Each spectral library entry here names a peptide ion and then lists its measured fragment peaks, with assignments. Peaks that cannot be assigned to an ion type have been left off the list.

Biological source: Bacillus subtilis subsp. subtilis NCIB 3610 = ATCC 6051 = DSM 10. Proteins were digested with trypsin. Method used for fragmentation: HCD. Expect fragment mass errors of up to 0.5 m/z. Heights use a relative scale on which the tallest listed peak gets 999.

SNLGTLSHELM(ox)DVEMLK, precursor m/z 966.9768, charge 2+
m=202.09 h=939 "b(2)"; m=260.19 h=999 "y(2)"; m=315.19 h=469 "b(3)"; m=354.06 h=214 "b(4)-18"; m=372.18 h=191 "b(4)";
m=391.25 h=802 "y(3)"; m=455.16 h=440 "b(5)-18"; m=473.21 h=264 "b(5)"; m=520.19 h=508 "y(4)"; m=521.32 h=180 "y(4) M+1";
m=568.25 h=304 "b(6)-18"; m=586.22 h=216 "b(6)"; m=619.28 h=616 "y(5)"; m=657.88 h=825 "b(12)^2+"; m=707.27 h=174 "b(13)^2+";
m=734.30 h=195 "y(6)"; m=771.85 h=253 "b(14)^2+"; m=781.30 h=185 "y(13)^2+"; m=809.96 h=390 "y(14)^2+"; m=866.73 h=350 "y(15)^2+";
m=939.33 h=356 "b(9)"; m=958.21 h=527 "prec-18^2+"; m=1052.41 h=233 "b(10)"; m=1123.54 h=273 "y(9)"
Chance of being right: 99%